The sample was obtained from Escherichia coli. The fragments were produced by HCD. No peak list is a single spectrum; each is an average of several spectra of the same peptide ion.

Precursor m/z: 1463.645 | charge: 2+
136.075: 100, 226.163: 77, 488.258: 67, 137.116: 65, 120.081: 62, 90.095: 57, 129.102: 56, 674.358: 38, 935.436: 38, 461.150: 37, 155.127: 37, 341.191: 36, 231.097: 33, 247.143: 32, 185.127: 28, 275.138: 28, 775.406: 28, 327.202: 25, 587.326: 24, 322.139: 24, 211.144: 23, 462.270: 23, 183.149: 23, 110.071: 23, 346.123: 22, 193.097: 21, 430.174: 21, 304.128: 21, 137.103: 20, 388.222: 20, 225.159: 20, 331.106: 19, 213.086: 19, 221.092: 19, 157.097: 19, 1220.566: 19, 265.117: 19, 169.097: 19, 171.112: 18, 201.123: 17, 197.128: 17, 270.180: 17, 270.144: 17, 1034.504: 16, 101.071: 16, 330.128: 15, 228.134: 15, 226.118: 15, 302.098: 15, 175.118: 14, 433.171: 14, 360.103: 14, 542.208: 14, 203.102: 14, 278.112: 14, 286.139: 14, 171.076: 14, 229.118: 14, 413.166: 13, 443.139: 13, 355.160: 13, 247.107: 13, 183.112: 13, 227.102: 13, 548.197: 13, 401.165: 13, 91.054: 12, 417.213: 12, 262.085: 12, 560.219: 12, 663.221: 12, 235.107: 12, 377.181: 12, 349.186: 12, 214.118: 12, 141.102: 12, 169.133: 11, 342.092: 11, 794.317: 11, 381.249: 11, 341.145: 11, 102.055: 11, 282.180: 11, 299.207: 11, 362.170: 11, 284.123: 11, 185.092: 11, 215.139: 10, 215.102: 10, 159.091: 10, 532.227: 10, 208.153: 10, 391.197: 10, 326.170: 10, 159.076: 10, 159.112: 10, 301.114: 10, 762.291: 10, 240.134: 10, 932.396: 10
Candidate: GVLGYTEDDVVSTDFN(deam)GEVC(cam)TSVFDAK(deam)
Chance of being right: 60%
Not ruled out: anything else [40%]
Peak identities: 102.055 immonium E, 120.081 immonium F, 129.102 a2, 136.075 immonium Y, 157.097 b2, 201.123 y2-H2O, 270.180 b3, 299.207 a4, 327.202 b4, 932.396 b9-H2O